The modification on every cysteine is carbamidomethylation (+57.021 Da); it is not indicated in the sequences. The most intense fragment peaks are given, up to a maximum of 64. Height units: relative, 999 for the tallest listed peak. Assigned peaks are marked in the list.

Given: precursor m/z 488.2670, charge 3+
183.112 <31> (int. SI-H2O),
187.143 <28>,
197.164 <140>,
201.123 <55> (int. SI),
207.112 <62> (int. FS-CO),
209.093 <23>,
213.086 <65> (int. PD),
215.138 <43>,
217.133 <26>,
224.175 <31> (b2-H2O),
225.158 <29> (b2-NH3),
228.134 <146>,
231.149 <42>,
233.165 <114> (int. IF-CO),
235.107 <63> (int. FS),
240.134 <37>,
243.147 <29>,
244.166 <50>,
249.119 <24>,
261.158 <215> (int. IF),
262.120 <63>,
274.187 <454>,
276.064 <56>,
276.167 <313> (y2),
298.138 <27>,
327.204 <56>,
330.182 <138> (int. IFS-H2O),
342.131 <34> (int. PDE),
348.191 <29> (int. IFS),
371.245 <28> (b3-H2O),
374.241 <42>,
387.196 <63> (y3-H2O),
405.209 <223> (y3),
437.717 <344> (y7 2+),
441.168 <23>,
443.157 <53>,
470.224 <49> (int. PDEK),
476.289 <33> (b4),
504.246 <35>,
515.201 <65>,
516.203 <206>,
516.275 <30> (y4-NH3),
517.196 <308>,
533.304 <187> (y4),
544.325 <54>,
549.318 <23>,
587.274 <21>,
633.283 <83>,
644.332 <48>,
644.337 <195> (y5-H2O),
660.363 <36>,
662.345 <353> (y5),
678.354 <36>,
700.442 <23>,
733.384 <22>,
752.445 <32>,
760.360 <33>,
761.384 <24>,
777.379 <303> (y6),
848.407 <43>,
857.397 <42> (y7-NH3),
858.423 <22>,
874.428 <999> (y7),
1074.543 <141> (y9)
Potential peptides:
- KIFSIPDEKETR (prob. 99%)
Modified residues: none | Formula: C65H107N17O21 | Theoretical neutral mass: 1461.7827 Da | Matched intensity: 63% | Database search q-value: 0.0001 | Protein match: Ubiquitin carboxyl-terminal hydrolase 15 (USP15, Q9Y4E8) | Taxon: Homo sapiens

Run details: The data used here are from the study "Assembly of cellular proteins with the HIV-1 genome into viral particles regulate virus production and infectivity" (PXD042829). The origin of the sample is Homo sapiens. Recorded for this sample: strain: SupT1; material: Flag immunoprecipitate from cell lysate. Protein cleavage by trypsin. For these measurements the instrument was Q Exactive. Fragment peaks have been charge-reduced to 1+ wherever their charge could be determined.